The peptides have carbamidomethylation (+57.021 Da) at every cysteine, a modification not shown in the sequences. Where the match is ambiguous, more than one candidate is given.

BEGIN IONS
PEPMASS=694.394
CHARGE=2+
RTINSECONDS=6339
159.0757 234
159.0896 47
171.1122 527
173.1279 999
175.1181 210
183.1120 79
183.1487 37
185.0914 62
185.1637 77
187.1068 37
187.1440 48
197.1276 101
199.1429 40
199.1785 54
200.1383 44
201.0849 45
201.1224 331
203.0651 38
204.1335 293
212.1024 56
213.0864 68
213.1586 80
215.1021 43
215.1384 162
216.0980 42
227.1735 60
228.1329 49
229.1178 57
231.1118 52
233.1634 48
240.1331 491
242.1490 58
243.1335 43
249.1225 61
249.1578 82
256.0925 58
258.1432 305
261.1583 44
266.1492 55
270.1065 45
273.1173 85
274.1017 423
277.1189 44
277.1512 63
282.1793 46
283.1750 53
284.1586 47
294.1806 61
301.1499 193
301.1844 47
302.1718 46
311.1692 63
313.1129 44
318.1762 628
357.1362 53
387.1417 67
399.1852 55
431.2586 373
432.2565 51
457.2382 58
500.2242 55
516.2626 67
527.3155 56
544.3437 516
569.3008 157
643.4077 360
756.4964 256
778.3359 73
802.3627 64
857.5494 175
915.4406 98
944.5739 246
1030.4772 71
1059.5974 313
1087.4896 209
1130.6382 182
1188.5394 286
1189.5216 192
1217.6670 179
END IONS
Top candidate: GLSADSTLVLLNGK
Match confidence: 99%
Modified residues: none | Intensity explained: 72% | Backbone bonds with an ion: 11 of 13 | Precursor neutral mass: 1386.773 Da | Order taken from the database: G1-L2, G13-K14
Assignments: 204.1335 y2 | 318.1762 y3 | 431.2586 y4 | 544.3437 y5 | 643.4077 y6 | 756.4964 y7 | 857.5494 y8 | 944.5739 y9 | 1059.5974 y10 | 1130.6382 y11 | 1217.6670 y12 | 171.1122 b2 | 258.1432 b3 | 187.1068 y2-17 | 301.1499 y3-17 | 527.3155 y5-17 | 240.1331 b3-18 | 311.1692 b4-18 | 159.0757 int SA | 173.1279 int LS-28 | 183.1120 int LS-18 | 185.1637 int LV-28 | 187.1440 int TL-28 | 197.1276 int TL-18 | 199.1785 int LL-28 | 200.1383 int LN-28 | 201.1224 int LS | 203.0651 int DS | 213.1586 int LV | 215.1384 int TL | 227.1735 int LL | 228.1329 int LN | 256.0925 int SAD-18 | 274.1017 int SAD | 284.1586 int STL-18 | 302.1718 int STL

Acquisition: Proteolysis: trypsin. Instrument for these spectra: Q Exactive.